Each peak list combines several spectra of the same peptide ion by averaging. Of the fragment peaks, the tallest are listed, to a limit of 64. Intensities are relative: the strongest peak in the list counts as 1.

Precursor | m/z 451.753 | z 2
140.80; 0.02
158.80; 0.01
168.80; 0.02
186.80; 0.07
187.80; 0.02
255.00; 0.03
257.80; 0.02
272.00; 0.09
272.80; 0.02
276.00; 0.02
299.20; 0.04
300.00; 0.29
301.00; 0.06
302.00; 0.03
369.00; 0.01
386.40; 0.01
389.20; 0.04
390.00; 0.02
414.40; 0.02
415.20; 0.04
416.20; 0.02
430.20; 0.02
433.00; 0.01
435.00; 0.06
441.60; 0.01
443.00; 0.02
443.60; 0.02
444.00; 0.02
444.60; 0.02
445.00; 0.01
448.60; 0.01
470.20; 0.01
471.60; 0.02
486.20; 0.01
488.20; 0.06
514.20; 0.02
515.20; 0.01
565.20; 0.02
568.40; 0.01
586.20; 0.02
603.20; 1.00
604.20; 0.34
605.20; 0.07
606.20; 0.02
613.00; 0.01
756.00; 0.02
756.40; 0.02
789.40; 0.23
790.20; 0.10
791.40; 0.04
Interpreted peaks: 272.00 a2+, 300.00 b2+, 389.20 y3+, 415.20 b3+, 488.20 y4+, 514.20 b4+, 586.20 y5-NH3+, 603.20 y5+, 604.20 y5+ M+1, 756.40 b6+, 789.40 y6+
Interpretation: IWDVIEK
Certainty: 0.99
Modified residues: none
Formula: C43H67N9O12
Order not shown by the fragments: I5-E6

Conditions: The sample was taken from Danio rerio. The technique used to fragment the peptides was CID. Expect fragment mass errors of up to 0.5 m/z.